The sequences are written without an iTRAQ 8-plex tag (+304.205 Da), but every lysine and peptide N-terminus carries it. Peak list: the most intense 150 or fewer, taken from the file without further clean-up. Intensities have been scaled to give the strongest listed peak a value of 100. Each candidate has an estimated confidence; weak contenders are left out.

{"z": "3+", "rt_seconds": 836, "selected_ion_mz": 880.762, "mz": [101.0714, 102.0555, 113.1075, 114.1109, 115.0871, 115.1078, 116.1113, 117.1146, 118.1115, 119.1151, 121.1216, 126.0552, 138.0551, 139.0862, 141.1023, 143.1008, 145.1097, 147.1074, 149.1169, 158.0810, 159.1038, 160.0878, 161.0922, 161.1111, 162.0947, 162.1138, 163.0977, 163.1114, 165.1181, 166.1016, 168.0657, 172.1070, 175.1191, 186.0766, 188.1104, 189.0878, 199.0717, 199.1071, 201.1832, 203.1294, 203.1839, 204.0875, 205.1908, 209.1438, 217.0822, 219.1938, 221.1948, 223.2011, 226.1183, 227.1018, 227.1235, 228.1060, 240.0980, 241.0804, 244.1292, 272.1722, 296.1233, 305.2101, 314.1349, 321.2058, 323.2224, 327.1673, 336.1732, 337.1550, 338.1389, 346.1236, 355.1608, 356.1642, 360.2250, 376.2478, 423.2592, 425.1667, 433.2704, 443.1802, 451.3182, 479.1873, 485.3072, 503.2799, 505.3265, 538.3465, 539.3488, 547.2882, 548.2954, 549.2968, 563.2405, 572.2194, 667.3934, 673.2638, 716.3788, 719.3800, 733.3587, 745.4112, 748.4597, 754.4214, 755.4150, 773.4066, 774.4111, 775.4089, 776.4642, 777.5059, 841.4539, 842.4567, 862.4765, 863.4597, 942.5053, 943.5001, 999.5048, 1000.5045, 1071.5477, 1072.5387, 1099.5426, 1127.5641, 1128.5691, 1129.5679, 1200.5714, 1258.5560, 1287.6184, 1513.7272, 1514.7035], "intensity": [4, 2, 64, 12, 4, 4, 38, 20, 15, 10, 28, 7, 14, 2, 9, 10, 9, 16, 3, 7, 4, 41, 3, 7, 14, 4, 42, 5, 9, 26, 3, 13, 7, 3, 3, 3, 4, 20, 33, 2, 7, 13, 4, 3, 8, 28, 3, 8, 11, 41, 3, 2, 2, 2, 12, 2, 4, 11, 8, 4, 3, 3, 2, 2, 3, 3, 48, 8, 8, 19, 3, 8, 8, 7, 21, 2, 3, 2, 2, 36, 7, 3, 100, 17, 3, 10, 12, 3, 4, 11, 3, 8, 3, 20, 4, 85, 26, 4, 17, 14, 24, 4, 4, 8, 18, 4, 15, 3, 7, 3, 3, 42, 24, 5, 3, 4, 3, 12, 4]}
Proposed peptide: AGDPQPEQPESEETSSESK 0.99
Elemental formula: C95[13C]14H174N28[15N]2O45
Theoretical neutral mass: 2639.2660 Da
Share of listed intensity explained: 57%
Backbone bonds with an ion: 15 of 18
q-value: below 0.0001
Protein: CAAX prenyl protease (A0A3Q1F1M7)
Position in protein: 288-306
Measured neutral mass: 2639.264 Da
Marked peaks:
451.3182 → y_1
538.3465 → y_2
667.3934 → y_3
754.4214 → y_4
841.4539 → y_5
942.5053 → y_6
1071.5477 → y_7
1200.5714 → y_8
1287.6184 → y_9
1513.7272 → y_11
376.2478 → b_1
433.2704 → b_2
548.2954 → b_3
773.4066 → b_5
999.5048 → b_7
1127.5641 → b_8
745.4112 → a_5
296.1233 → int PES-H2O
314.1349 → int PES
346.1236 → int ESE
355.1608 → int QPE
572.2194 → int PESEE
673.2638 → int PESEET
101.0714 → Q immonium
102.0555 → E immonium
305.2101 → cleaved tag
113.1075 → reporter
114.1109 → reporter
115.1078 → reporter
116.1113 → reporter
117.1146 → reporter
118.1115 → reporter
119.1151 → reporter
121.1216 → reporter
356.1642 → int QPE+i
539.3488 → y_2+i
549.2968 → b_3+i
774.4111 → b_5+i
775.4089 → b_5+2i
842.4567 → y_5+i
943.5001 → y_6+i
1000.5045 → b_7+i
1128.5691 → b_8+i
1129.5679 → b_8+2i

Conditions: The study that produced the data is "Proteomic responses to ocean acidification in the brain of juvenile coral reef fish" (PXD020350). Source organism: Acanthochromis polyacanthus. Sample conditions: material: whole brain; time: juvenile, 5 weeks old; extract: protein, tryptic peptides, SCX fractionated; mixed channels: control and elevated CO2 (short-term, long-term, inter-generational) for sensitive and tolerant parental phenotypes. Enzymatic digestion was performed using trypsin. Tandem mass spectra were obtained on Q Exactive HF.